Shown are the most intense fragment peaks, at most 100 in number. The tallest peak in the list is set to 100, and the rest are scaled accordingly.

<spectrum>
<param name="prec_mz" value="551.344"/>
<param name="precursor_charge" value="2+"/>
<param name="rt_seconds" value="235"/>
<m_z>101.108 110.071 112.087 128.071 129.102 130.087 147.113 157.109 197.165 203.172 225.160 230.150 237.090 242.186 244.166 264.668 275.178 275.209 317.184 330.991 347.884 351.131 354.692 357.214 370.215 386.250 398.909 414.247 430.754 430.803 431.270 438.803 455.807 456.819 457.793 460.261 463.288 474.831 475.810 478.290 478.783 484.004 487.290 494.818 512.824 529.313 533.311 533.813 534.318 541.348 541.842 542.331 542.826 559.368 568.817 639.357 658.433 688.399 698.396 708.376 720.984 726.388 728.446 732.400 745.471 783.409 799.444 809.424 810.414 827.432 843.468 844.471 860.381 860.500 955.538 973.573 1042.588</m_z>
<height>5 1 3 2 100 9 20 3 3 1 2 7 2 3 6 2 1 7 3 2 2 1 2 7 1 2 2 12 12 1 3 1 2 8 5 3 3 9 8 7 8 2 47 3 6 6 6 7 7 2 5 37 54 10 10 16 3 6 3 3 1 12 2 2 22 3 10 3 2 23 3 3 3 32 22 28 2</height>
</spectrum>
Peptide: KLDSVKRQK, confident, 99%
Mods: none | Elemental formula: C47H88N16O14 | Explained intensity: 63% | Taxon: Homo sapiens | Order taken from the database: R7-Q8
Assignments: 101.108: a1; 112.087: Imm-R-NH3; 129.102: y1-H2O; 130.087: y1-NH3; 147.113: y1; 225.160: b2-NH3; 242.186: b2; 357.214: b3; 414.247: y3-NH3; 430.754: y7(2+); 431.270: y3; 478.290: b8(2+); 478.783: y8-NH3(2+); 487.290: y8(2+); 542.331: parent-H2O(2+); 542.826: parent-NH3(2+); 559.368: y4; 658.433: y5; 728.446: y6-NH3; 745.471: y6; 843.468: y7-NH3; 844.471: y7-NH3 iso1; 860.500: y7; 973.573: y8

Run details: Sample: Homo sapiens. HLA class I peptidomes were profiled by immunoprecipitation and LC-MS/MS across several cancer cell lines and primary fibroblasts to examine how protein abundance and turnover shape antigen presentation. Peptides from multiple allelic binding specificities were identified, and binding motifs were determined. Conditions of this sample: strain: SUP-B15; material: cells; extract: HLA class I bound peptides (immunoprecipitation); method: Q Exactive. Fragmentation by HCD.